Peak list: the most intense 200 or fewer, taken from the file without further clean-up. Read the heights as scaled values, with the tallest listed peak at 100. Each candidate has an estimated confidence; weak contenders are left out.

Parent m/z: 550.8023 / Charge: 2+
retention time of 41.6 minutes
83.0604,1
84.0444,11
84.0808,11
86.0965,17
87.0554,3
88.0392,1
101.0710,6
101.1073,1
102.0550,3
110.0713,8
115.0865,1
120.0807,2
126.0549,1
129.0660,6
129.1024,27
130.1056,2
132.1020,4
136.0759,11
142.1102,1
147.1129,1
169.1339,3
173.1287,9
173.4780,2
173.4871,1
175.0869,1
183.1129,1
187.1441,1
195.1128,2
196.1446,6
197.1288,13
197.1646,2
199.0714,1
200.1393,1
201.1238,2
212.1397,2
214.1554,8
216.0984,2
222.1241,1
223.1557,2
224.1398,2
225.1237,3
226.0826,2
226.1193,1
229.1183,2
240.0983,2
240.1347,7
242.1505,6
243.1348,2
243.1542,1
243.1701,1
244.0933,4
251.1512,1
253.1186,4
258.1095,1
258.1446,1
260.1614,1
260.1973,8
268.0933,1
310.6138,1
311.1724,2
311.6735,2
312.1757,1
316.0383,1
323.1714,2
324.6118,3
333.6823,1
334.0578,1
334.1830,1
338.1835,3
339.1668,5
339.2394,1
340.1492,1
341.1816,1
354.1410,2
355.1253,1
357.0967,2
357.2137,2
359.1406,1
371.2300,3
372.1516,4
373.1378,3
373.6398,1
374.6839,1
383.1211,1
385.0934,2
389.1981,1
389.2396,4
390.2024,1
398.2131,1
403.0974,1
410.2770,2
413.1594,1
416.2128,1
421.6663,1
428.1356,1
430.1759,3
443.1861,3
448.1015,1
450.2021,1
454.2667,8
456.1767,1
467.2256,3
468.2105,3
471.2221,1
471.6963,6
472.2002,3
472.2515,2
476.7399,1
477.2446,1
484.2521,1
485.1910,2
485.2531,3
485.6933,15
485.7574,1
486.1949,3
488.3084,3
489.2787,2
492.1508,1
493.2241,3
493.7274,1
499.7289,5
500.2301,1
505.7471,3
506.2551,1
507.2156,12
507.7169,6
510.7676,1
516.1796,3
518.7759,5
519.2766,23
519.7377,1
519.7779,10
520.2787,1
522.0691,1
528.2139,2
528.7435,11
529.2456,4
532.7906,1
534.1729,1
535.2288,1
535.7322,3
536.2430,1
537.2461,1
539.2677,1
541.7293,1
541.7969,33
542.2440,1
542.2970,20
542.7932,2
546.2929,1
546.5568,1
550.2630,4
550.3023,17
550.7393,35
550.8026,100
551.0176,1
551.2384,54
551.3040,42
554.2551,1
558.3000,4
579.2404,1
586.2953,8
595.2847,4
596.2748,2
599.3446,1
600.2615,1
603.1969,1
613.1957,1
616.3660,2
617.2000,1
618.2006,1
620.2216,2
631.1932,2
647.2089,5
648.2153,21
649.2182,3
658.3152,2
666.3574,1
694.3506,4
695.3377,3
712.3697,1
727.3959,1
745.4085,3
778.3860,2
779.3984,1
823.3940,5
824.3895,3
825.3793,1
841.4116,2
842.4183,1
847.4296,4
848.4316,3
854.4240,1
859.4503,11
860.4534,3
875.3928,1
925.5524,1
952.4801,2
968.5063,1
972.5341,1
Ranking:
#1 QINEQVEKL | 0.99
Molecular formula: C47H81N13O17; Calculated mass: 1099.5873 Da; Intensity explained: 41%; Bond coverage: 8 of 8; Protein: Peroxisomal membrane protein PEX14 (PEX14, O75381); Position in protein: 356-364; Neutral mass: 1099.590 Da; Order not fixed by the main ion series: none
Matched peaks: 84.0444 -> Imm-E-H2O, 84.0808 -> Imm-K-NH3, 86.0965 -> Imm-L/I, 87.0554 -> Imm-N, 101.0710 -> a1+, 101.1073 -> Imm-K, 102.0550 -> Imm-E, 132.1020 -> y1+, 214.1554 -> a2+, 224.1398 -> b2-H2O+, 225.1237 -> b2-NH3+, 242.1505 -> b2+, 243.1542 -> b2+ isotope, 243.1701 -> y2-NH3+, 260.1973 -> y2+, 338.1835 -> b3-H2O+, 339.1668 -> b3-NH3+, 354.1410 -> internal NEQ-H2O, 357.2137 -> internal VEK, 371.2300 -> y3-H2O+, 372.1516 -> internal NEQ, 389.2396 -> y3+, 467.2256 -> b4-H2O+, 468.2105 -> b4-NH3+, 471.2221 -> internal NEQV, 476.7399 -> b8-NH3++, 477.2446 -> b8-NH3++ isotope, 485.2531 -> b8++, 485.7574 -> b8++ isotope, 488.3084 -> y4+, 541.7969 -> precursor-H2O++, 542.2970 -> precursor-H2O++ isotope, 550.8026 -> precursor++, 551.3040 -> precursor++ isotope, 595.2847 -> b5-H2O+, 599.3446 -> y5-NH3+, 616.3660 -> y5+, 694.3506 -> b6-H2O+, 695.3377 -> b6-NH3+, 712.3697 -> b6+, 727.3959 -> y6-H2O+, 745.4085 -> y6+, 823.3940 -> b7-H2O+, 841.4116 -> b7+, 842.4183 -> b7+ isotope, 859.4503 -> y7+, 860.4534 -> y7+ isotope, 952.4801 -> b8-NH3+, 972.5341 -> y8+

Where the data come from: The sample was sourced from Homo sapiens. Sample conditions: run type: fraction series; strain: SK-N-MC expressing HLA-A*02:01; material: cells; health: Ewing sarcoma; treatment: interferon gamma; dose: 100 IU/mL; time: 24 h; extract: HLA class I peptides (bb7.2 immunoprecipitation); fraction: 4. A protease was not used on the sample before the peptides were measured. These are HCD spectra acquired on Orbitrap Fusion.